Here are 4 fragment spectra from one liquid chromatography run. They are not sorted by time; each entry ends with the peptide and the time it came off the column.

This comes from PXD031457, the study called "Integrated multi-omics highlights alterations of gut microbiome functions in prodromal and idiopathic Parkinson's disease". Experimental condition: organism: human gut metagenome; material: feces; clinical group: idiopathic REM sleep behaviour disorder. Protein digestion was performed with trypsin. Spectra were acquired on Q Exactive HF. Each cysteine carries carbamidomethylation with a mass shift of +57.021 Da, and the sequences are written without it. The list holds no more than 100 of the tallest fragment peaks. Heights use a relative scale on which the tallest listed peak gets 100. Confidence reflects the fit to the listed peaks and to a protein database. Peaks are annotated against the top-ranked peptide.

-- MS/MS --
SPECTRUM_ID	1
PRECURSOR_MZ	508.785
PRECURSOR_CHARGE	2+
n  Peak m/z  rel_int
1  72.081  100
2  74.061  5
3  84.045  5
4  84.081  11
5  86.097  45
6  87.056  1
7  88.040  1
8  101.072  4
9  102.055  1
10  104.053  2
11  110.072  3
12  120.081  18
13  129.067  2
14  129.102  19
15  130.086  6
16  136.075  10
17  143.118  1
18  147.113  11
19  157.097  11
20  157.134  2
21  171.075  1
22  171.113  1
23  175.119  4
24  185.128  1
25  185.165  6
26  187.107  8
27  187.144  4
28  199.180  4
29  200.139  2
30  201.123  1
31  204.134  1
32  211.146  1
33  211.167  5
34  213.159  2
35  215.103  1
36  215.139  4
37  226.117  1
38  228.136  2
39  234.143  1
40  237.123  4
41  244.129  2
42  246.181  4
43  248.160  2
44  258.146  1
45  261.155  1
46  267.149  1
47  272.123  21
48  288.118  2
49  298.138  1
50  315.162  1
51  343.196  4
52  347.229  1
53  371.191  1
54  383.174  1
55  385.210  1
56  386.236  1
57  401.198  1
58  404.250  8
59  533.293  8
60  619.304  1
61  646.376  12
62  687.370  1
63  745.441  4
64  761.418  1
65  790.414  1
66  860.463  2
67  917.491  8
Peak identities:
  147.113 y1 +K
  246.181 y2 +V
  347.229 y3 +T
  404.250 y4 +G
  533.293 y5 +E
  267.149 y5++
  646.376 y6 +I
  745.441 y7 +V
  860.463 y8 +D
  917.491 y9 +G
  157.097 b2 +VG
  272.123 b3 +D
  371.191 b4 +V
  130.086 y1-NH3
  386.236 y4-H2O
  258.146 y5-H2O++
  129.102 a2
  244.129 a3
  343.196 a4
  185.165 int VI-CO
  187.107 int DV-CO
  201.123 int TV
  213.159 int VI
  215.103 int DV
  288.118 int EGT
  385.210 int GDVI
  72.081 imm. V
  74.061 imm. T
  84.045 imm. E-H2O
  84.081 imm. K-NH3
  86.097 imm. L/I
  88.040 imm. D
  102.055 imm. E
Suggested sequence: VGDVIEGTVK
Assignment confidence: near certain, 99%
Runners-up: none close
Eluted at 47.0 min

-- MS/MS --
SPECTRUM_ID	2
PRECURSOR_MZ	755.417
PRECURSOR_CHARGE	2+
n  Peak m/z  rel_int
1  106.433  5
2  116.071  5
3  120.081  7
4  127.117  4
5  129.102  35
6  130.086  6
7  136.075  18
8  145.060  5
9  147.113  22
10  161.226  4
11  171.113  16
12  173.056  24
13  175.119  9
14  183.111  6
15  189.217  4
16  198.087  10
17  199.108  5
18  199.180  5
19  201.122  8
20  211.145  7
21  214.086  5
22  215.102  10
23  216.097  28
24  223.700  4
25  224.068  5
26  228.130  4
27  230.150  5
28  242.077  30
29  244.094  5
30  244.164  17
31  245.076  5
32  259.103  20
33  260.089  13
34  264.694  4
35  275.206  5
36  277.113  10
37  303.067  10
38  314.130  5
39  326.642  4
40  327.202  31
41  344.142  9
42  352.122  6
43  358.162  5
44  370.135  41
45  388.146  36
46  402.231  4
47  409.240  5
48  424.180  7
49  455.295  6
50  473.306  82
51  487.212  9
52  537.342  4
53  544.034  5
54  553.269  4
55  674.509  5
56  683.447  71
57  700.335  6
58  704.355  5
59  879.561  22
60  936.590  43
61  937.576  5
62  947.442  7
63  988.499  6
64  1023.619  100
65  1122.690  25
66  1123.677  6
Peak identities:
  147.113 y1 +K
  275.206 y2 +K
  473.306 y4 +PT
  683.447 y6 +PL
  879.561 y8 +PV
  936.590 y9 +G
  1023.619 y10 +S
  1122.690 y11 +V
  173.056 b2 +N(deam)G
  260.089 b3 +S
  388.146 b4 +Q
  487.212 b5 +V
  129.102 y1-H2O
  130.086 y1-NH3
  455.295 y4-H2O
  242.077 b3-H2O
  370.135 b4-H2O
  145.060 a2
  171.113 int PT-CO
  198.087 int SQ-H2O
  199.108 int PT
  211.145 int PL
  216.097 int SQ
  230.150 int TK
  327.202 int PTK
  537.342 int PLPTK
Suggested sequence: N(deam)GSQVSGPVPLPTKK
Assignment confidence: near certain, 98%
Runners-up: none close
Eluted at 55.1 min

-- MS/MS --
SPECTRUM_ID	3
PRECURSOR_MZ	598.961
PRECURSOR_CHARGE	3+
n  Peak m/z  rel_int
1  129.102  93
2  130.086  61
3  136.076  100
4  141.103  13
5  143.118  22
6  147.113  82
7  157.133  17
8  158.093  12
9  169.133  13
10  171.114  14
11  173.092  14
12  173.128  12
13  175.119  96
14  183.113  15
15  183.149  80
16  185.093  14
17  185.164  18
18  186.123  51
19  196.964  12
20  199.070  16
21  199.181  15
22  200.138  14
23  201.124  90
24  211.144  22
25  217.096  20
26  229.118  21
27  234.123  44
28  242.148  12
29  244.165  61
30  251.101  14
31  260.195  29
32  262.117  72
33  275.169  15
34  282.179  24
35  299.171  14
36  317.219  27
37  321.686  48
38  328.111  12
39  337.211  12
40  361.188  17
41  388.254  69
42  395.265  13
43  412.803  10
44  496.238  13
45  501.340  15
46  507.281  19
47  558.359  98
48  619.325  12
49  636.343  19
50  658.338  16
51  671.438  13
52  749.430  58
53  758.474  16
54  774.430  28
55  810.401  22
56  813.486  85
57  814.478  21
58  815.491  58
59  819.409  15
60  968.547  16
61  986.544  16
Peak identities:
  147.113 y1 +K
  260.195 y2 +L
  317.219 y3 +G
  388.254 y4 +A
  501.340 y5 +L
  558.359 y6 +G
  671.438 y7 +L
  758.474 y8 +S
  815.491 y9 +G
  262.117 b2 +NF
  361.188 b3 +V
  129.102 y1-H2O
  130.086 y1-NH3
  234.123 a2
  242.148 int GLA
  299.171 int GLAG
Suggested sequence: NFVM(ox)DNNEGSLGLAGLK
Assignment confidence: near certain, 99%
Runners-up: none close
Eluted at 93.9 min

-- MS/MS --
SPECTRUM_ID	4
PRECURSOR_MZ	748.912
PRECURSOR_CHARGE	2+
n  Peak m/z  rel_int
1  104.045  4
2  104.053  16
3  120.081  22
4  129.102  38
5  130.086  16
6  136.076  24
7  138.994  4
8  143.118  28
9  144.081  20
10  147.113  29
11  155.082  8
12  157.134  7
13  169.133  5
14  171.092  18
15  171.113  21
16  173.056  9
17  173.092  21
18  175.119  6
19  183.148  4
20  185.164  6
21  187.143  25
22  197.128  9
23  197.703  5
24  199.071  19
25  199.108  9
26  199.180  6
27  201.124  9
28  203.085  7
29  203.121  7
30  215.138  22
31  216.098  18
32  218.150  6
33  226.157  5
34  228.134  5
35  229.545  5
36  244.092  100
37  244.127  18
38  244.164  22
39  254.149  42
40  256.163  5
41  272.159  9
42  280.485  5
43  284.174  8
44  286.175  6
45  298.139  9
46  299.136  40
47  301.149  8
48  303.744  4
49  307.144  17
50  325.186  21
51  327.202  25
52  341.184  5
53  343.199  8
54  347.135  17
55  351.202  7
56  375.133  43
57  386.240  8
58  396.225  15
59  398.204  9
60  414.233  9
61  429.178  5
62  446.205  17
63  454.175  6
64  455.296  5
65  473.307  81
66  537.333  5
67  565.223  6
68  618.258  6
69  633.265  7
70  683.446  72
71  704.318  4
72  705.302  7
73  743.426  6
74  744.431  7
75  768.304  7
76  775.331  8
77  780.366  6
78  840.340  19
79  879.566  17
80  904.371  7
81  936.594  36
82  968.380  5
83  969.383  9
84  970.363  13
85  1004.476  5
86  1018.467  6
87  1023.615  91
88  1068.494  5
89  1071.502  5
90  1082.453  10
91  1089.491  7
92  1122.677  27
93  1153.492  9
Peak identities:
  147.113 y1 +K
  473.307 y4 +PTK
  683.446 y6 +PL
  879.566 y8 +PV
  936.594 y9 +G
  1023.615 y10 +S
  1122.677 y11 +V
  173.056 b2 +N(deam)G
  244.092 b3 +A
  375.133 b4 +M
  618.258 b7 +VSG
  129.102 y1-H2O
  130.086 y1-NH3
  455.296 y4-H2O
  216.098 a3
  347.135 a4
  244.127 int VSG
  254.149 int GPV
  327.202 int PTK
  341.184 int VSGP
  351.202 int GPVP
  104.053 imm. M
Suggested sequence: N(deam)GAMVSGPVPLPTKK
Assignment confidence: near certain, 98%
Runners-up: none close
Eluted at 75.1 min